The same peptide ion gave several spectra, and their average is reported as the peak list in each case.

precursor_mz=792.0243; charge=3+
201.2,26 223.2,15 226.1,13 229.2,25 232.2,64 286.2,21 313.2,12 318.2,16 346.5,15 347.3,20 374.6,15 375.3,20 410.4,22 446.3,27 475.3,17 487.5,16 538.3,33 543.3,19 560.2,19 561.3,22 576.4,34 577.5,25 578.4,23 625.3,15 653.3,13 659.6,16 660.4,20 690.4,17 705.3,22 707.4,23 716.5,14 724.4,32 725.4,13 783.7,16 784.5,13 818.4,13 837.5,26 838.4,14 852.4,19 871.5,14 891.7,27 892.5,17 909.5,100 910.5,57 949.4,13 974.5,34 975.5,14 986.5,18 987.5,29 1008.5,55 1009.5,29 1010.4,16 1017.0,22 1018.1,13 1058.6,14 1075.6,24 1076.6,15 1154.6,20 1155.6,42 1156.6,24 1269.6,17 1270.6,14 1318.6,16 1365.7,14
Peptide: TSDVN(+0.98)AAPGYQNFVGFETGAN(+0.98)GR (0.65); or TSDVNAAPGYQN(+0.98)FVGFETGAN(+0.98)GR (0.30)
Localization is not certain.
Protein match: Colicin I receptor (cirA, P17315)
Labelled peaks under the best match:
m/z 232.2: y2
m/z 286.2: b3-H2O
m/z 347.3: y3
m/z 475.3: y5
m/z 561.3: a6
m/z 576.4: y6
m/z 660.4: b7
m/z 690.4: y13-H2O++
m/z 705.3: y7
m/z 724.4: b14-H2O++
m/z 852.4: y8
m/z 909.5: y9
m/z 910.5: y9 M+1
m/z 986.5: y19++
m/z 1008.5: y10
m/z 1009.5: y10 M+1
m/z 1155.6: y11
m/z 1156.6: y11 M+1
m/z 1269.6: y12
m/z 1270.6: y12 M+1

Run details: Species: Escherichia coli. Fragmentation was done with HCD. Fragments were measured at unit resolution, so match them within 0.5 m/z.